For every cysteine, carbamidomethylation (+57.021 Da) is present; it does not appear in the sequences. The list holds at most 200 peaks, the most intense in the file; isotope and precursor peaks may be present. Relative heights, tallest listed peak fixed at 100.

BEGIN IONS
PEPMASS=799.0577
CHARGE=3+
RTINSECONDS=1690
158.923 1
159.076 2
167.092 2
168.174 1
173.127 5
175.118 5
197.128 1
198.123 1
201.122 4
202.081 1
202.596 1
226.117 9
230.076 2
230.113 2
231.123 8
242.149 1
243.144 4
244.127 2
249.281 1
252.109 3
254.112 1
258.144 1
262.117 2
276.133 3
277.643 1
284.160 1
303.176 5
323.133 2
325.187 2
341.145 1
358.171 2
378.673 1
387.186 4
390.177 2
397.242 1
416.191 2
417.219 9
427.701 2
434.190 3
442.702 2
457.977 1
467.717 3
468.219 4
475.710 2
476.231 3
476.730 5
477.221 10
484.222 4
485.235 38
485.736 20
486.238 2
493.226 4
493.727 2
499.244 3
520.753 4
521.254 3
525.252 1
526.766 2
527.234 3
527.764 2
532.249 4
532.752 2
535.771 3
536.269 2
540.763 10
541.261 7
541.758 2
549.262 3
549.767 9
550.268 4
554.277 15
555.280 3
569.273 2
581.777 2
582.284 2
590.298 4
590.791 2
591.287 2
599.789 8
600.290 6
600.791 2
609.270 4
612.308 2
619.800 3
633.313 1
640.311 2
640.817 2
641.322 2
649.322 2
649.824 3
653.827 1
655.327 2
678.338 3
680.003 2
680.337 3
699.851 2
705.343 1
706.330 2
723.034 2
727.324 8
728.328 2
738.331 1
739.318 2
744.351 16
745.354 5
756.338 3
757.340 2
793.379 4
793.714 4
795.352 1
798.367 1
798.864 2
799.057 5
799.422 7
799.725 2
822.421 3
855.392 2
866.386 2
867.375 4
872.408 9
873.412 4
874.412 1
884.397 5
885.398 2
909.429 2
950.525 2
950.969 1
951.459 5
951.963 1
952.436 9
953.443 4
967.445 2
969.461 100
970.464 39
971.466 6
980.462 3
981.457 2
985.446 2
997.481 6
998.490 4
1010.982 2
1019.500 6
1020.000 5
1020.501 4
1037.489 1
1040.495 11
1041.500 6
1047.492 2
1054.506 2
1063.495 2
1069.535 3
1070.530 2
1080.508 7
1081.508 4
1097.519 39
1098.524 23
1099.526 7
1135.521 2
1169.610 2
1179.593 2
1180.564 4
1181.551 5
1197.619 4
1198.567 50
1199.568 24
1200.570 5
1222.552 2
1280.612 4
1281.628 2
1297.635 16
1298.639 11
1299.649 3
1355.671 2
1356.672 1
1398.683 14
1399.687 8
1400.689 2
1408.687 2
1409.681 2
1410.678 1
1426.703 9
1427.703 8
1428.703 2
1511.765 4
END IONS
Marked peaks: 175.118 is y1; 303.176 is y2; 417.219 is y3; 554.277 is y4; 277.643 is y4^2; 744.351 is y5; 872.408 is y6; 969.461 is y7; 485.235 is y7^2; 1040.495 is y8; 520.753 is y8^2; 1097.519 is y9; 549.262 is y9^2; 1198.567 is y10; 599.789 is y10^2; 1297.635 is y11; 649.322 is y11^2; 1398.683 is y12; 699.851 is y12^2; 1511.765 is y13; 950.969 is y16^2; 1019.500 is y17^2; 680.003 is y17^3; 230.076 is b2; 358.171 is b3; 609.270 is b5; 756.338 is b6; 378.673 is b6^2; 884.397 is b7; 442.702 is b7^2; 997.481 is b8; 499.244 is b8^2; 549.767 is b9^2; 649.824 is b11^2; 1355.671 is b12; 678.338 is b12^2; 1426.703 is b13; 536.269 is y4-18; 727.324 is y5-17; 952.436 is y7-17; 1181.551 is y10-17; 1280.612 is y11-17; 640.311 is y11-18^2; 1010.982 is y17-17^2; 341.145 is b3-17; 477.221 is b4-18; 738.331 is b6-18; 739.318 is b6-17; 866.386 is b7-18; 867.375 is b7-17; 434.190 is b7-17^2; 980.462 is b8-17; 540.763 is b9-18^2; 1179.593 is b10-18; 1180.564 is b10-17; 590.298 is b10-18^2; 590.791 is b10-17^2; 640.817 is b11-18^2; 1408.687 is b13-18; 705.343 is b13-17^2; 202.081 is a2; 793.379 is p-17^3; 799.057 is p^3; 159.076 is internal TG; 173.127 is internal TV-28; 198.123 is internal PQ-28; 201.122 is internal TV; 226.117 is internal PQ; 230.113 is internal TGA; 242.149 is internal QL; 244.127 is internal DK; 252.109 is internal HN; 258.144 is internal VTG; 262.117 is internal NF; 276.133 is internal FQ; 390.177 is internal NFQ; 416.191 is internal PQW(kyn); 527.234 is internal HNFQ; 795.352 is internal PQW(kyn)HNQ; 485.736 is y7^2+i; 486.238 is y7^2+2i; 521.254 is y8^2+i; 541.261 is b9-18^2+i; 541.758 is b9-18^2+2i; 550.268 is b9^2+i; 555.280 is y4+i; 591.287 is b10-17^2+i; 600.290 is y10^2+i; 600.791 is y10^2+2i; 641.322 is b11-18^2+i; 680.337 is y17^3+i; 728.328 is y5-17+i; 745.354 is y5+i; 757.340 is b6+i; 793.714 is p-17^3+i; 873.412 is y6+i; 874.412 is y6+2i; 885.398 is b7+i; 953.443 is y7-17+i; 970.464 is y7+i; 971.466 is y7+2i; 981.457 is b8-17+i; 998.490 is b8+i; 1020.000 is y17^2+i; 1020.501 is y17^2+2i; 1041.500 is y8+i; 1098.524 is y9+i; 1099.526 is y9+2i; 1199.568 is y10+i; 1200.570 is y10+2i; 1298.639 is y11+i; 1299.649 is y11+2i; 1356.672 is b12+i; 1399.687 is y12+i; 1400.689 is y12+2i; 1409.681 is b13-18+i; 1410.678 is b13-18+2i; 1427.703 is b13+i; 1428.703 is b13+2i
Proposed peptide: NDKHNFQLTVTGAPQW(kyn)HNQR (prob. 0.90)
Modified residues: oxidation to kynurenine on W16
Elemental formula: C103H155N35O32
Monoisotopic mass: 2394.1577 Da
Mass error: -2.7 ppm
Intensity explained: 84%
Bonds covered: 18 of 19
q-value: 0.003
Species: Flavobacterium johnsoniae
Precursor neutral mass: 2394.151 Da

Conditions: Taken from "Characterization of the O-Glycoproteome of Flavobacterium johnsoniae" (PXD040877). Sample organism: Flavobacterium johnsoniae UW101. Recorded for this sample: strain: UW101; extract: SDS-PAGE gel bands, trypsin digest. Enzyme: trypsin. The mass spectrometer was Orbitrap Fusion Lumos.